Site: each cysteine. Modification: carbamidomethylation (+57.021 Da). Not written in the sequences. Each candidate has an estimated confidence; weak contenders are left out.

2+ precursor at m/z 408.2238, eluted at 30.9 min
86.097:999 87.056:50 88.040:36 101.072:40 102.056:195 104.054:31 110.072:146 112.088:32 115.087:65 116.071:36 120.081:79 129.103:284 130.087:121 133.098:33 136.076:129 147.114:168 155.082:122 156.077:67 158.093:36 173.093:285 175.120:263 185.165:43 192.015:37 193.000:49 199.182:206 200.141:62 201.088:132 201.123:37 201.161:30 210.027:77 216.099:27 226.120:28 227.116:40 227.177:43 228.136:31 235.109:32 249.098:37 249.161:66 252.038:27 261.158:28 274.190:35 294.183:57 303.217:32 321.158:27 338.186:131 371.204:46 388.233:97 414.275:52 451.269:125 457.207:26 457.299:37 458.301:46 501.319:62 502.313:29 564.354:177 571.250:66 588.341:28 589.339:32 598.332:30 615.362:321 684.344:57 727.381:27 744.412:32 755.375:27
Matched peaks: y1 = 175.12, y2 = 274.19, y3 = 388.23, y4 = 501.32, y5 = 615.36, y6 = 744.41, b2 = 201.09, y1-NH3 = 158.09, y3-NH3 = 371.20, y5-NH3 = 598.33, y6-NH3 = 727.38, a2 = 173.09, int(NI-CO) = 200.14, int(NI) = 228.14, imm L/I = 86.10, imm N = 87.06, imm E = 102.06, imm R-NH3 = 112.09
Putative peptide: AENINVR, 99%
Mods: none
Elemental formula: C33H58N12O12
Theoretical neutral mass: 814.4297 Da
Error: +4.1 ppm
Share of listed intensity explained: 47%
Order not fixed by the main ion series: none

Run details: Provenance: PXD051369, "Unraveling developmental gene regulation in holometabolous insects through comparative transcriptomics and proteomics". Sample: Bombyx mori. The sample: material: whole animal; time: egg, freshly laid (white); stage: egg. Protease for the digest: trypsin. Mass spectrometer Orbitrap Exploris 480, fragmentation HCD.